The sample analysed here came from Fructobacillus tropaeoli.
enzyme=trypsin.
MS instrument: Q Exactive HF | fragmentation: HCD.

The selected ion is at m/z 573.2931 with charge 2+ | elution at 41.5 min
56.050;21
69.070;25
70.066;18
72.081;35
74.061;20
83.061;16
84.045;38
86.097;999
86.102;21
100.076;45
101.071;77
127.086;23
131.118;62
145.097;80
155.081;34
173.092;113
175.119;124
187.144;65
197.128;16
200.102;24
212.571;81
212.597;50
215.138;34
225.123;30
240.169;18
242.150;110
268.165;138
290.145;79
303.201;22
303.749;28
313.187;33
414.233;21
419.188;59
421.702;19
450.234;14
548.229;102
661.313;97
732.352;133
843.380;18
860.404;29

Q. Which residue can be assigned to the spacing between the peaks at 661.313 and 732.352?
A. The gap is 71.039, which matches alanine (A), residue mass 71.037.

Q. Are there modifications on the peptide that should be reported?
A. Nope.

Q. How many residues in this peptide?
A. Its length is 10 residues.

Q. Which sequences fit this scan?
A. ATIQAIEEDR - high

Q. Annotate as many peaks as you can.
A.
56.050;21 unknown
69.070;25 unknown
70.066;18 unknown
72.081;35 unknown
74.061;20 immonium T
83.061;16 unknown
84.045;38 immonium E-H2O
86.097;999 immonium L/I
86.102;21 unknown
100.076;45 unknown
101.071;77 immonium Q
127.086;23 unknown
131.118;62 unknown
145.097;80 a2
155.081;34 b2-H2O
173.092;113 b2
175.119;124 y1
187.144;65 TI-CO internal
197.128;16 TI-H2O internal
200.102;24 QA internal
212.571;81 unknown
212.597;50 unknown
215.138;34 TI internal
225.123;30 unknown
240.169;18 unknown
242.150;110 IQ internal
268.165;138 b3-H2O
290.145;79 y2
303.201;22 unknown
303.749;28 unknown
313.187;33 IQA internal
414.233;21 b4
419.188;59 y3
421.702;19 y7-H2O^2
450.234;14 unknown
548.229;102 y4
661.313;97 y5
732.352;133 y6
843.380;18 y7-NH3
860.404;29 y7

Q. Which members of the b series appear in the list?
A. b2 and b4.

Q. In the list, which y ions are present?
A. y1, y2, y3, y4, y5, y6 and y7.

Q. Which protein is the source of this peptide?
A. Aminotransferase (R53137_KAKDMLNK_00132, A0ABN9YIY2), residues 49 to 58 (other genes whose proteins hold it: 1).

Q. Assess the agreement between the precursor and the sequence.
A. Expected m/z 573.2935; deviation -0.7 ppm.